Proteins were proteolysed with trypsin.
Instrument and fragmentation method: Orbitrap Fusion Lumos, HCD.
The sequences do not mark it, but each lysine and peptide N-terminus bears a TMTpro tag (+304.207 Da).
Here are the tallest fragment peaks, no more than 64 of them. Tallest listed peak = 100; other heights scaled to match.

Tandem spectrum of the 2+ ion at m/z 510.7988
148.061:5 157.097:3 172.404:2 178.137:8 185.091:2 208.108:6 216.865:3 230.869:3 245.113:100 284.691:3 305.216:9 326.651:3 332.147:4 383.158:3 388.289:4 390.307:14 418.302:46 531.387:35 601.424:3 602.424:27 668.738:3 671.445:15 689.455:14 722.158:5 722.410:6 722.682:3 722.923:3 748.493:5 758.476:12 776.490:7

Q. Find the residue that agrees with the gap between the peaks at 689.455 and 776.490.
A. The spacing of 87.035 matches serine (S), whose residue mass is 87.032.

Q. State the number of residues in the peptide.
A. A total of 7 residues.

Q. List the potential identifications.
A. IIASSPE - 0.99

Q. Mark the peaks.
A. [(148.061, "y1+"), (245.113, "y2+"), (332.147, "y3+"), (418.302, "b1+"), (531.387, "b2+"), (602.424, "b3+"), (689.455, "b4+"), (776.490, "b5+"), (671.445, "b4-H2O+"), (758.476, "b5-H2O+"), (390.307, "a1+"), (748.493, "a5+"), (157.097, "SP-CO internal"), (185.091, "SP internal"), (305.216, "intact tag")]

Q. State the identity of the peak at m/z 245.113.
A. Peak at m/z 245.113, assigned y2+: the last 2 residues (PE), charge 1+.

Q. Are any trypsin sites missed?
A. No missed cleavages.